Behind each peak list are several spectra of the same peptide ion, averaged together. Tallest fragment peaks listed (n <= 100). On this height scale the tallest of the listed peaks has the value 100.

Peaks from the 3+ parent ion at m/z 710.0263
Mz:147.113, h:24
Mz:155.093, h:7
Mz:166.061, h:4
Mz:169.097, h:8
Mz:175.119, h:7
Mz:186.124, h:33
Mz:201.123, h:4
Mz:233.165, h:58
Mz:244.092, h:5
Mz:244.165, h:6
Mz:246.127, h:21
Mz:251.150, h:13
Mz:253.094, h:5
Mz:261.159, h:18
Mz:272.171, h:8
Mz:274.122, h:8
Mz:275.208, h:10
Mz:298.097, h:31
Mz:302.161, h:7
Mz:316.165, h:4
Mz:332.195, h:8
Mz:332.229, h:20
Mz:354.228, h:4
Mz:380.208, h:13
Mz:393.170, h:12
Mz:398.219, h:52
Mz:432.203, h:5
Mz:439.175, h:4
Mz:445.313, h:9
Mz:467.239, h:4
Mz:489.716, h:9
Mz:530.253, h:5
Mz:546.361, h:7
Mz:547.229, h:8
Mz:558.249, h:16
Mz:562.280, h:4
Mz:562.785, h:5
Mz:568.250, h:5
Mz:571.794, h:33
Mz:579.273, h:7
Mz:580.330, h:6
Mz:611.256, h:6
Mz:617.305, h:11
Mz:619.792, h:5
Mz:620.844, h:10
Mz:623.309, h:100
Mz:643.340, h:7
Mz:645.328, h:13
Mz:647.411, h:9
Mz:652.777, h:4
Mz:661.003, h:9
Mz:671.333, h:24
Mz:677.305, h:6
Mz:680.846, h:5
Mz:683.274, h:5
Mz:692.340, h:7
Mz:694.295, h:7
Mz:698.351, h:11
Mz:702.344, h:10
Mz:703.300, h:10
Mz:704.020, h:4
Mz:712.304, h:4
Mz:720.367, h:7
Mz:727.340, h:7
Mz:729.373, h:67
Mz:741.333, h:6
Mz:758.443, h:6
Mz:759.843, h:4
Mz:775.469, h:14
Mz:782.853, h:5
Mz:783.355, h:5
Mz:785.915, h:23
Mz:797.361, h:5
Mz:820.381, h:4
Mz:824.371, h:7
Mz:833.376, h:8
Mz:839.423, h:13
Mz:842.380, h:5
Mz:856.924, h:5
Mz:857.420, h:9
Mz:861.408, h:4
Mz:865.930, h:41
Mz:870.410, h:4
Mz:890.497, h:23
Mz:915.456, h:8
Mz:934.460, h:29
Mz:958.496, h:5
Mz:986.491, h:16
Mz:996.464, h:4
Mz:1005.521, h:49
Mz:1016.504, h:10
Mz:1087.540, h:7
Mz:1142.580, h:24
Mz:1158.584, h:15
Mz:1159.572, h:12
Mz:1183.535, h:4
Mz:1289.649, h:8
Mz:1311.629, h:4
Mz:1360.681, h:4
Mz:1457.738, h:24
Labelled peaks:
ion	m/z
y1 +K	147.113
y2 +K	275.208
y3 +G	332.229
y4 +L	445.313
y5 +T	546.361
y6 +T	647.411
y7 +Q	775.469
y8 +D	890.497
y9 +D	1005.521
y10 +H	1142.580
y10++	571.794
y11 +F	1289.649
y11++	645.328
y12 +A	1360.681
y12++	680.846
y13 +P	1457.738
y13++	729.373
y14++ +L	785.915
y15++ +C(cam)	865.930
y16++ +H	934.460
y16+++	623.309
y17+++ +L	661.003
b2 +FL	261.159
b3 +H	398.219
b4 +C(cam)	558.249
b5 +L	671.333
b7 +PA	839.423
b8 +F	986.491
b9++ +H	562.280
b10++ +D	619.792
b11++ +D	677.305
b12++ +Q	741.333
b14++ +TT	842.380
y7-NH3	758.443
y10-H2O++	562.785
y13-H2O++	720.367
y15-H2O++	856.924
y15-NH3++	857.420
b3-H2O	380.208
b13-H2O++	782.853
b14-H2O++	833.376
a2	233.165
a4	530.253
a5	643.340
a8	958.496
p-H2O+++	704.020
internal-PA	169.097
internal-GK	186.124
internal-DQ	244.092
internal-C(cam)L-CO	246.127
internal-LH	251.150
internal-HD	253.094
internal-C(cam)L	274.122
internal-HC(cam)	298.097
internal-PAF	316.165
internal-PAFHD	568.250
internal-PAFHDD	683.274
b13-H2O++ M+1	783.355
Proposed sequence: FLHC(cam)LPAFHDDQTTLGKK
P(correct): 99%
Other candidates: none
Monoisotopic mass: 2127.0571 Da
Cleavages seen: 17 of 17
From protein: Ornithine carbamoyltransferase subunit I (argI, P04391)
Residues: 271-288
Residues whose order the peaks leave open: none

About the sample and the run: Species sampled: Escherichia coli. Fragment ions were generated by HCD.